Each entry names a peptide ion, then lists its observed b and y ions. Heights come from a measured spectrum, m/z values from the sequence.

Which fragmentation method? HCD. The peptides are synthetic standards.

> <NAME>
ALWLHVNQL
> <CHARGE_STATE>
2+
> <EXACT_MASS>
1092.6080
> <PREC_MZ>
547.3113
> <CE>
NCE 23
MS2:
132.102;299[y1]  185.128;500[b2]  260.160;140[y2]  371.208;189[b3]  374.203;76[y3]  417.735;91[b7^2]  455.251;249[y7^2]  481.764;494[b8^2]  484.292;25[b4]  511.793;74[y8^2]
610.331;114[y5]  621.351;71[b5]  720.419;143[b6]  723.415;256[y6]  834.462;370[b7]  909.494;999[y7]  962.521;440[b8]
$$$$

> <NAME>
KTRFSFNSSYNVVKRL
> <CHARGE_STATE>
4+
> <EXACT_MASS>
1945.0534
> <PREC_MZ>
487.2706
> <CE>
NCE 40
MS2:
132.102;206[y1]  258.187;63[y4^2]  288.203;127[y2]  364.742;63[y6^2]  384.214;43[b6^2]  416.298;614[y3]  441.235;42[b7^2]  446.274;91[y7^2]  484.751;68[b8^2]  489.790;50[y8^2]
515.366;999[y4]  528.267;124[b9^2]  533.306;67[y9^2]  533.319;67[b4]  606.660;35[y15^3]  614.435;430[y5]  620.352;31[b5]  666.820;48[b11^2]  728.478;383[y6]  767.420;50[b6]
891.541;102[y7]  978.573;65[y8]
$$$$

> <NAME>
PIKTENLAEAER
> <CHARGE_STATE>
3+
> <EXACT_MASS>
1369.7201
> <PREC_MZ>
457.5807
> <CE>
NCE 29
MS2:
175.119;129[y1]  188.103;5[y3^2]  211.144;76[b2]  285.168;10[b5^2]  288.143;48[y5^2]  304.162;51[y2]  339.239;29[b3]  342.190;68[b6^2]  344.685;21[y6^2]  375.199;382[y3]
398.732;161[b7^2]  434.250;66[b8^2]  440.287;16[b4]  498.772;12[b9^2]  504.241;943[y4]  534.290;8[b10^2]  569.329;55[b5]  575.278;999[y5]  580.799;199[y10^2]  637.341;136[y11^2]
683.372;135[b6]  688.362;97[y6]  796.456;46[b7]  802.405;30[y7]  867.493;15[b8]  931.448;15[y8]  1032.496;42[y9]
$$$$

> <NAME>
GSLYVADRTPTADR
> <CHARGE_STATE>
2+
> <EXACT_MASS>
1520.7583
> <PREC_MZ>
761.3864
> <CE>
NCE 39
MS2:
145.061;36[b2]  175.119;999[y1]  258.145;266[b3]  290.146;46[y2]  361.183;42[y3]  408.720;549[y7^2]  421.208;134[b4]  462.231;22[y4]  466.233;22[y8^2]  501.752;24[y9^2]
520.277;33[b5]  551.286;33[y10^2]  559.283;227[y5]  591.314;8[b6]  632.818;36[y11^2]  660.331;147[y6]  689.360;29[y12^2]  706.341;19[b7]  732.876;13[y13^2]  816.432;12[y7]
862.442;66[b8]  931.459;6[y8]  963.489;24[b9]  1002.496;5[y9]  1060.542;7[b10]  1161.590;12[b11]  1232.627;16[b12]  1347.654;165[b13]
$$$$

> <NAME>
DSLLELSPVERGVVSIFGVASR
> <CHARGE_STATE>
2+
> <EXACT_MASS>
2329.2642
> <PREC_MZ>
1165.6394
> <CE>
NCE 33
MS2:
175.119;189[y1]  316.150;238[b3]  429.234;155[b4]  489.278;61[y5]  558.277;205[b5]  624.365;334[y12^2]  636.346;74[y6]  758.393;84[b7]  786.946;91[y15^2]  830.462;80[y16^2]
836.462;114[y8]  887.005;377[y17^2]  1091.621;91[y11]  1108.126;999[y21^2]
$$$$

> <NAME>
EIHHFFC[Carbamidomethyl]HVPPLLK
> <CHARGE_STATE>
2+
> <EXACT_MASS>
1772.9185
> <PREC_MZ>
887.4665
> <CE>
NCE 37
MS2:
147.113;108[y1]  260.197;188[y2]  373.281;59[y3]  380.193;400[b3]  470.334;356[y4]  517.252;184[b4]  554.743;73[b8^2]  567.386;999[y5]  604.277;37[b9^2]  664.320;179[b5]
666.455;37[y6]  811.389;124[b6]  971.419;178[b7]  1108.478;175[b8]  1207.547;62[b9]
$$$$

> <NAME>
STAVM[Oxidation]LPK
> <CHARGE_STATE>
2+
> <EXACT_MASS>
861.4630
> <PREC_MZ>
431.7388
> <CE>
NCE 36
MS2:
147.113;120[y1]  189.087;187[b2]  244.166;999[y2]  260.124;19[b3]  302.180;21[y5^2]  357.250;182[y3]  359.193;15[b4]  504.285;193[y4]  603.353;231[y5]  674.391;261[y6]
$$$$